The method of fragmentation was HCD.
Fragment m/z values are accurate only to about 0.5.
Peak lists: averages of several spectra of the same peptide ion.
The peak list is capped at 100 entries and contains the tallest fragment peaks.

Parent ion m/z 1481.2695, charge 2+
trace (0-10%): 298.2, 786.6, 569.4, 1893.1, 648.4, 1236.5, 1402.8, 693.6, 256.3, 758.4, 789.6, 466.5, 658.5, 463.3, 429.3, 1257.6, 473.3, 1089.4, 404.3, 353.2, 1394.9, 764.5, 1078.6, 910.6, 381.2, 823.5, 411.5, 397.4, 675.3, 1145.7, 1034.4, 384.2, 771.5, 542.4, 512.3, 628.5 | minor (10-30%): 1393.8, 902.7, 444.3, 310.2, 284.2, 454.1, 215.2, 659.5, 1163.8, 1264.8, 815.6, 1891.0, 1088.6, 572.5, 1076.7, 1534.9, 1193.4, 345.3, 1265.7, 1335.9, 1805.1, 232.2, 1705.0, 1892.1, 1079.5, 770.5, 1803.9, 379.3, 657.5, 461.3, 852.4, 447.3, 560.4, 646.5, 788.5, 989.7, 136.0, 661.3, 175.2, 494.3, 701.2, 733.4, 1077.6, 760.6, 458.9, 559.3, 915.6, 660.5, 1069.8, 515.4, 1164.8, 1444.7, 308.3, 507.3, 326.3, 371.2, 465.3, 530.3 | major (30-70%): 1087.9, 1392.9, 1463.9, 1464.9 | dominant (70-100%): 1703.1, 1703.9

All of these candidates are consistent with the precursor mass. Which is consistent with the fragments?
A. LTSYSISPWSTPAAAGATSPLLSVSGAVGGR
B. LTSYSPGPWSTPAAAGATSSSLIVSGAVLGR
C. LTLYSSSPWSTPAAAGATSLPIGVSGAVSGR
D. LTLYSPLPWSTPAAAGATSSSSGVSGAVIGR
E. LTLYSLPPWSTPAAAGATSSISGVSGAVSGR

(D)
The b and y ions that match come to 7 for A, 14 for B, 6 for C, 27 for D and 20 for E.

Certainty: secure
Peak annotations: 175.2 [y1]; 232.2 [y2]; 345.3 [y3]; 444.3 [y4]; 515.4 [y5]; 572.5 [y6]; 659.5 [y7]; 758.4 [y8]; 815.6 [y9]; 902.7 [y10]; 989.7 [y11]; 1076.7 [y12]; 1163.8 [y13]; 1264.8 [y14]; 1335.9 [y15]; 1392.9 [y16]; 1463.9 [y17]; 1534.9 [y18]; 1703.1 [y20]; 1803.9 [y21]; 1891.0 [y22]; 1087.9 [y24++]; 1236.5 [y27++]; 675.3 [b6]; 788.5 [b7]; 1145.7 [y13-H2O]; 310.2 [b3-H2O]; 560.4 [b5-H2O]; 657.5 [b6-H2O]; 770.5 [b7-H2O]; 463.3 [a4]; 760.6 [a7]; 215.2 [b2 or y2-NH3]; 136.0 [Imm-Y]; 660.5 [y7 iso1]; 771.5 [b7-H2O iso1]; 1077.6 [y12 iso1]; 1164.8 [y13 iso1]; 1265.7 [y14 iso1]; 1393.8 [y16 iso1]; 1464.9 [y17 iso1]; 1703.9 [y20 iso1]; 1805.1 [y21 iso1]; 1892.1 [y22 iso1]